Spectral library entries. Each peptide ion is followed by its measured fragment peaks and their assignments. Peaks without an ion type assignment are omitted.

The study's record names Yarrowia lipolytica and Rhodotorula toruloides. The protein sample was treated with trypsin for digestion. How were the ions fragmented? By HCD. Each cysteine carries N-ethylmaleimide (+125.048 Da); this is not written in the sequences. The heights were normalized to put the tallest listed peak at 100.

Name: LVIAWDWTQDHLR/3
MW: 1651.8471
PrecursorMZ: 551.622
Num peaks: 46
110.071 2 imm(H)
157.133 9 int. IA-CO
159.092 24 imm(W)
175.119 6 y1
185.128 9 int. IA
185.165 83 a2
213.160 47 b2
230.128 5 int. AW-CO
258.124 8 int. AW
274.119 1 int. WD-CO
284.197 2 int. VIA
288.203 5 y2
302.114 8 int. WD
326.244 8 b3
369.286 1 a4
371.208 3 int. IAW
373.151 9 int. AWD
385.202 2 y6^2
397.281 3 b4
425.263 12 y3
469.236 2 y7-H2O^2
469.730 5 y7-NH3^2
478.242 18 y7^2
480.908 2 y11^3
486.236 6 int. IAWD
488.195 2 int. WDW
526.752 2 y8-H2O^2
527.237 1 y8-NH3^2
535.755 19 y8^2
540.290 8 y4
619.788 4 y9-H2O^2
620.282 22 y9-NH3^2
628.795 72 y9^2
655.308 6 y10-H2O^2
664.314 71 y10^2
668.348 15 y5
711.850 7 y11-H2O^2
720.855 100 y11^2
769.395 32 y6
938.451 2 y7-NH3
955.474 32 y7
1052.491 2 y8-H2O
1053.469 2 y8-NH3
1070.500 45 y8
1256.578 15 y9
1327.613 6 y10
Conf.: very high

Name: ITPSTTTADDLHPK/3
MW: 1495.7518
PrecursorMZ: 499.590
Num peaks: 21
110.070 18 imm(H)
129.101 15 y1-H2O
130.086 6 y1-NH3
147.111 23 y1
187.143 47 a2
215.138 32 b2
244.165 29 y2
268.129 7 int. TPS-H2O
286.139 7 int. TPS
305.173 8 y5^2
428.212 25 y12^3
493.586 13 parent-H2O^3
593.294 8 y11^2
609.334 22 y5
641.816 100 y12^2
692.338 17 y13^2
724.360 38 y6
896.444 15 y8
997.488 9 y9
1098.540 19 y10
1185.566 14 y11
Conf.: very high